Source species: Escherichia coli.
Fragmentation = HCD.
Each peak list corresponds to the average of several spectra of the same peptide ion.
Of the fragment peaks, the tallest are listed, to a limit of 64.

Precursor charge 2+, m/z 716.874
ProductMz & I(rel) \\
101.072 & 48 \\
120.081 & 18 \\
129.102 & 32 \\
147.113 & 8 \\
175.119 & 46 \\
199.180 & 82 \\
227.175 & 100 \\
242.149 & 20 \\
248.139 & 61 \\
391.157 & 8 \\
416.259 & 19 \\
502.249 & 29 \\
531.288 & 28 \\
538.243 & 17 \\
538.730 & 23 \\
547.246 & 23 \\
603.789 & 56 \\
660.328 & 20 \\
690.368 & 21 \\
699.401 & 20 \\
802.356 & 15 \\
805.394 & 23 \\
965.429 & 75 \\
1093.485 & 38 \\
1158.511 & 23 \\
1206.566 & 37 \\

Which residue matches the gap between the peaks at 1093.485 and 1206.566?
The separation is 113.081, consistent with leucine or isoleucine (L/I) at residue mass 113.084.

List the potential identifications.
ILLQC(+57.02)DNLC(+57.02)KR
P(correct): 0.99

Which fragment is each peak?
101.072 (imm. Q) | 175.119 (y1+) | 199.180 (a2+) | 227.175 (b2+) | 242.149 (int(LQ)) | 538.243 (y8-H2O++) | 538.730 (y8-NH3++) | 547.246 (y8++) | 603.789 (y9++) | 660.328 (y10++) | 690.368 (y5+) | 805.394 (y6+) | 965.429 (y7+) | 1093.485 (y8+) | 1206.566 (y9+)